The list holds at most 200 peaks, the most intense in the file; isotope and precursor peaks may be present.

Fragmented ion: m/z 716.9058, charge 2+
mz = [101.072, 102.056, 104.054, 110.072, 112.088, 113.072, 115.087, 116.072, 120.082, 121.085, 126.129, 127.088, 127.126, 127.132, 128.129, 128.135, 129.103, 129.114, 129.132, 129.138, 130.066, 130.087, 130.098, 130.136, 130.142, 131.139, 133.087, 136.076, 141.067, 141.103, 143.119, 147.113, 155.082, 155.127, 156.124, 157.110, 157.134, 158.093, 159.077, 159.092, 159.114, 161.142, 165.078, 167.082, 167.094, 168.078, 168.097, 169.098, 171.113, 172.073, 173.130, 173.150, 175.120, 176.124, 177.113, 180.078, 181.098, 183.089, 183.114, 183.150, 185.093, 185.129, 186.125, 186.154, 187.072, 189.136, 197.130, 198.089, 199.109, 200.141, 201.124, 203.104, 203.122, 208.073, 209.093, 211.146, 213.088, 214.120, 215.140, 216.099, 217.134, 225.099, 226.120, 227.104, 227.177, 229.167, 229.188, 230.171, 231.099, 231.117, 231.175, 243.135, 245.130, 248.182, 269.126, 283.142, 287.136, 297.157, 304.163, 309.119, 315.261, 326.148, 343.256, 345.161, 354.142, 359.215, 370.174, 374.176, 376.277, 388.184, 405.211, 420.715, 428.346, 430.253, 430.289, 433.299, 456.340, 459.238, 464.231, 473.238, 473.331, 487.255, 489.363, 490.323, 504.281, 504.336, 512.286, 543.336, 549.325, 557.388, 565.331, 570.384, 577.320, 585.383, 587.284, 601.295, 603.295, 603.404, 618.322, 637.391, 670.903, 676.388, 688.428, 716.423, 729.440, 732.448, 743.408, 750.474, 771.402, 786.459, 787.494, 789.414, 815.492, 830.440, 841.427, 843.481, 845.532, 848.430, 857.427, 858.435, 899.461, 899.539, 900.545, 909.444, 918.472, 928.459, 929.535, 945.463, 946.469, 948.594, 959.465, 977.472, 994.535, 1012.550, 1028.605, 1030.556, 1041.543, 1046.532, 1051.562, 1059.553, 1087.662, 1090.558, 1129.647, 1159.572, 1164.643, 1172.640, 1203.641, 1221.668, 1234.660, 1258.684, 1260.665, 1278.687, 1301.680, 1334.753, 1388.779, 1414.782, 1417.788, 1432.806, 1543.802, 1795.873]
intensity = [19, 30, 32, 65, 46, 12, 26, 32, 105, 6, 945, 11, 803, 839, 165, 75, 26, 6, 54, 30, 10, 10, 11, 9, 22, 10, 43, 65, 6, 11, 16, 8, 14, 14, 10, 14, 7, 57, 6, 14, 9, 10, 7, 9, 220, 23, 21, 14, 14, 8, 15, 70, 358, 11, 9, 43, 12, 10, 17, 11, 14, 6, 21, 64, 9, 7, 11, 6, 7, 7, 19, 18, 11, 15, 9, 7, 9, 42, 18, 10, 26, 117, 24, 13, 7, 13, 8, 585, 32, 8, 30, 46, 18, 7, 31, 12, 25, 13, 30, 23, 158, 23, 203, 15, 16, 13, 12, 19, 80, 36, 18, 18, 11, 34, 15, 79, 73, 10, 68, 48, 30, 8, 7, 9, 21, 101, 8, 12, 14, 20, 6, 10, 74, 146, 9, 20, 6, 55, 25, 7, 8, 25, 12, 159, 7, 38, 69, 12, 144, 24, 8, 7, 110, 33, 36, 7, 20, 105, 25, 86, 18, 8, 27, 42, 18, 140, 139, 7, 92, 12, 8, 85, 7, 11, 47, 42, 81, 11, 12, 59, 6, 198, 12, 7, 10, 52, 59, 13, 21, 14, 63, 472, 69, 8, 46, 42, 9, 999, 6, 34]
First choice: [+229.1629]-ILEMVNVTER
Probability correct: 0.99
Modifications: a TMT 6/10/11-plex tag on the N-terminus
Molecular formula: C59[13C]4H110N15[15N]O19S
Calculated monoisotopic mass: 1431.7958 Da
Cleavages seen: 8 of 9
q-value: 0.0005
Protein: Lon protease (lon, Q0KBK2)
Location: 187-196
Precursor neutral mass: 1431.797 Da
Order not shown by the fragments: M4-V5
Peak identities:
102.06	Imm-E
104.05	Imm-M
112.09	Imm-R-NH3
126.13	reporter ion
127.13	reporter ion
127.13	reporter ion
128.13	reporter ion
128.14	reporter ion
129.11	Imm-R
129.13	reporter ion
129.14	reporter ion
130.14	reporter ion
130.14	reporter ion
131.14	reporter ion
157.11	y1-H2O
158.09	y1-NH3
175.12	y1
176.12	y1 iso1
230.17	tag ion
231.18	tag ion iso1
287.14	y2-NH3
304.16	y2
315.26	a1
343.26	b1
345.16	internal-MVN
374.18	internal-LEM
388.18	y3-NH3
405.21	y3
428.35	a2
456.34	b2
487.26	y4-NH3
504.28	y4
557.39	a3
585.38	b3
601.30	y5-NH3
618.32	y5
787.49	a5
815.49	b5
848.43	y7
929.54	b6
959.47	y8-H2O
977.47	y8
1028.61	b7
1090.56	y9
1129.65	b8
1258.68	b9
1432.81	precursor

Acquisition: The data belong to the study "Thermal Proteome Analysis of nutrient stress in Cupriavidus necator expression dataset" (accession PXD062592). The sample analysed here came from Cupriavidus necator H16. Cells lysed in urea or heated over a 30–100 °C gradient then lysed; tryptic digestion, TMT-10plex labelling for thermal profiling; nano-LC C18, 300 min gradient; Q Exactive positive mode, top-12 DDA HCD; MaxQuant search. Conditions of this sample: strain: H16; material: cells. Digestion was done with trypsin. The mass spectrometer used for acquisition was Q Exactive. These are deconvoluted peaks, so an ion of higher charge, the precursor included, can appear at its 1+ m/z.